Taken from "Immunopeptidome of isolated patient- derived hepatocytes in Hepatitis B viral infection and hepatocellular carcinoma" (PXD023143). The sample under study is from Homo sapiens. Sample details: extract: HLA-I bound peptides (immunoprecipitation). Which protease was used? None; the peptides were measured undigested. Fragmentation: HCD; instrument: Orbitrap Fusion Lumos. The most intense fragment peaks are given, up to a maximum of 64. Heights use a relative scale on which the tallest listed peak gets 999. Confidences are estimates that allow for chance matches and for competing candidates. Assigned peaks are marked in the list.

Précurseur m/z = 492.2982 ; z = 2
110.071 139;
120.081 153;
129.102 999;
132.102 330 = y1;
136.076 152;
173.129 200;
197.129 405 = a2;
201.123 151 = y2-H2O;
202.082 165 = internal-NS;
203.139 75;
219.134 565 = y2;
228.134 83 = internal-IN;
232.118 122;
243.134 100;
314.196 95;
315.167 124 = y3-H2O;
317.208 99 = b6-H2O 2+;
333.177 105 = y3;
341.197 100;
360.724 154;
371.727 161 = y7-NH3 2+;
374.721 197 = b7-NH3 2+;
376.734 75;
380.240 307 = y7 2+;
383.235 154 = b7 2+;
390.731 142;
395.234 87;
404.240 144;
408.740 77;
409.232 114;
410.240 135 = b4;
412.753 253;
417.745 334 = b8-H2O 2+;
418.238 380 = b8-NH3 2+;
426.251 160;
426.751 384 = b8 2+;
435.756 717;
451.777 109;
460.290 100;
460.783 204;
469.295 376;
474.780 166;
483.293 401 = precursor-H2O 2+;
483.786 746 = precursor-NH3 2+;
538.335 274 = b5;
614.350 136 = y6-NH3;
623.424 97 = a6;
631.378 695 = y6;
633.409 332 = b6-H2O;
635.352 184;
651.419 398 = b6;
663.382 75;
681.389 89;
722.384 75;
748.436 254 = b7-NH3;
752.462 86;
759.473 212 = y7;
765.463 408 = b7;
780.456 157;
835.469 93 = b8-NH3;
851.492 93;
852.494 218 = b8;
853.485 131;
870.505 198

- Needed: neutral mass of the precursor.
  The m/z less the proton mass (1.00728), all multiplied by 2, is 982.582 Da.

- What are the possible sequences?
  [Gln->pyro-Glu]-QIKGKINSI
Match confidence: 99%
Runners-up: none close

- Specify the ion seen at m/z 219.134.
  What appears at m/z 219.134 is y2, namely the last 2 residues (SI), charge 1+.

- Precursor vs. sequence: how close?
  We calculate m/z 492.2978, so the error is +0.7 ppm.